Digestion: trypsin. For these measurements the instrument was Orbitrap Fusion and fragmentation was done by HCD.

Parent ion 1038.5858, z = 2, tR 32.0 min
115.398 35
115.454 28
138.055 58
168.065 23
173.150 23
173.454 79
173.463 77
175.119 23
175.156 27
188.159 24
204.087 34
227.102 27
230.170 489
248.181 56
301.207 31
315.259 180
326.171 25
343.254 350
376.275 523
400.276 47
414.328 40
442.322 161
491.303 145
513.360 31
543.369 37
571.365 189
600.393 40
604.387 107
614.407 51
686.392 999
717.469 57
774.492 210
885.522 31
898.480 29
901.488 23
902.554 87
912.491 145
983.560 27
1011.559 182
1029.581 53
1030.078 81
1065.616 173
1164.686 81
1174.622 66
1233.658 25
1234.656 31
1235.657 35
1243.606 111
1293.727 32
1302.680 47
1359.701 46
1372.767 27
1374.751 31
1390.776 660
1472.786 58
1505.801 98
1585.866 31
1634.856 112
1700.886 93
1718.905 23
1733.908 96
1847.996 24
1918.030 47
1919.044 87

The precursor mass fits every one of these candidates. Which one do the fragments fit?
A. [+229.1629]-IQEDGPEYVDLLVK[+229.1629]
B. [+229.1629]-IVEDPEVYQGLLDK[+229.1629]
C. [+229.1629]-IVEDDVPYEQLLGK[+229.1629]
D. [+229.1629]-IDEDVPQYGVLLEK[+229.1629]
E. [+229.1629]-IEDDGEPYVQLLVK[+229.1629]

Select B ([+229.1629]-IVEDPEVYQGLLDK[+229.1629]). b and y ions that find a matching peak: 4 for A, 25 for B, 10 for C, 5 for D and 4 for E.

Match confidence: high
Fragment matches: internal-PE (227.10), cleaved tag (230.17), a1 (315.26), internal-PEV (326.17), b1 (343.25), y1 (376.28), a2 (414.33), b2 (442.32), y2 (491.30), a3 (543.37), b3 (571.37), y3 (604.39), b4 (686.39), y4 (717.47), y5 (774.49), y6-NH3 (885.52), y6 (902.55), b6 (912.49), a7 (983.56), b7 (1011.56), parent-H2O²⁺ (1029.58), parent-NH3²⁺ (1030.08), y7 (1065.62), y8 (1164.69), b8 (1174.62), y9 (1293.73), b9 (1302.68), b10 (1359.70), y10-H2O (1372.77), y10 (1390.78), b11 (1472.79), y11 (1505.80), b12 (1585.87), y12 (1634.86), b13 (1700.89), y13 (1733.91)